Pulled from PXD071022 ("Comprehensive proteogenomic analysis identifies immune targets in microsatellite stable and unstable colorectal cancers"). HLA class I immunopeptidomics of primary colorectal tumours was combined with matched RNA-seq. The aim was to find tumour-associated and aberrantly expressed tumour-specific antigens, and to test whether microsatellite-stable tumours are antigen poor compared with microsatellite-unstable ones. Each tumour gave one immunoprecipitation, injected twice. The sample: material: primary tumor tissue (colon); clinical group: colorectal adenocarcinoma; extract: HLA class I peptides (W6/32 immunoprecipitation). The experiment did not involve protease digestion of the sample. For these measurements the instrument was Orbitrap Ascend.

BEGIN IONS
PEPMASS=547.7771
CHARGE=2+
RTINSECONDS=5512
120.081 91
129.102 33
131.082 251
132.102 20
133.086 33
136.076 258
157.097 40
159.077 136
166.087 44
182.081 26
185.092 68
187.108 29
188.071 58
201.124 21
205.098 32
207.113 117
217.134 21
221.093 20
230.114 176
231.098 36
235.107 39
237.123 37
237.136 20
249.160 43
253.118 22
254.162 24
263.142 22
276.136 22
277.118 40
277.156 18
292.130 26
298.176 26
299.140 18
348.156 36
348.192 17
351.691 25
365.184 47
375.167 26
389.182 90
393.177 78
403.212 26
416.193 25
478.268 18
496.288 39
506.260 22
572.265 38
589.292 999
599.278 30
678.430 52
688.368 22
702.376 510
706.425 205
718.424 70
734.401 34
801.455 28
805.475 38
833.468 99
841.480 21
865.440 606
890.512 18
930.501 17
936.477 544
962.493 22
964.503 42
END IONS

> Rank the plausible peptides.
SAAYLPRMW
Match probability: 0.99

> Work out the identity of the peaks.
y1+ at 205.10, y4+ at 589.29, y5+ at 702.38, y5++ at 351.69, y6+ at 865.44, y7+ at 936.48, b2+ at 159.08, b3+ at 230.11, b4+ at 393.18, b5+ at 506.26, y4-NH3+ at 572.27, b4-H2O+ at 375.17, a2+ at 131.08, a4+ at 365.18, a5+ at 478.27, internal AY-CO at 207.11, internal AY at 235.11, internal YL-CO at 249.16, internal PR at 254.16, internal YL at 277.16, internal AYL at 348.19, Y immonium at 136.08

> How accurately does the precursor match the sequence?
The theoretical value, m/z 547.7762, yields a relative error of +1.6 ppm.

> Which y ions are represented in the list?
y1, y4, y5, y6 and y7.